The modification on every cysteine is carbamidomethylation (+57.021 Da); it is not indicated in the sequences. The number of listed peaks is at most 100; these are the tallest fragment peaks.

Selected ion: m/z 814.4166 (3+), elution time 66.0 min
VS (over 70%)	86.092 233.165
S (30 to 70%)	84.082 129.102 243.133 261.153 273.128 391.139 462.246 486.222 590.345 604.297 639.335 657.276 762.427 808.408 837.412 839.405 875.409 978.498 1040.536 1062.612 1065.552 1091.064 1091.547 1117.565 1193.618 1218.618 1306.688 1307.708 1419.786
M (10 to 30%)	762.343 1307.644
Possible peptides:
1. IFTSSDIEEILQSSEATKWEK | secure
Modified residues: none | Molecular formula: C108H169N25O39 | Calculated mass: 2440.2010 Da | Precursor mass error: +11.1 ppm | Intensity explained: 55% | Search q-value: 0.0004 | Residues the ladder does not order: I1-F2, S4-E9, S14-E15, A16-T17, W19-K21
Labelled peaks:
84.082  Imm-K-NH3
129.102  y1-H2O
233.165  a2
462.246  y3
590.345  y4
762.427  y6
808.408  parent-H2O+++
875.409  b8-H2O
978.498  y8
1040.536  y18++
1065.552  y9
1091.064  y19++
1117.565  b10-H2O
1193.618  y10
1306.688  y11
1307.708  y11 isotope
1419.786  y12

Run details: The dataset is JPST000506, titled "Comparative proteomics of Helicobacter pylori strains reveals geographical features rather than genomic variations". The sample: organism: Helicobacter pylori. The proteins had been digested by trypsin.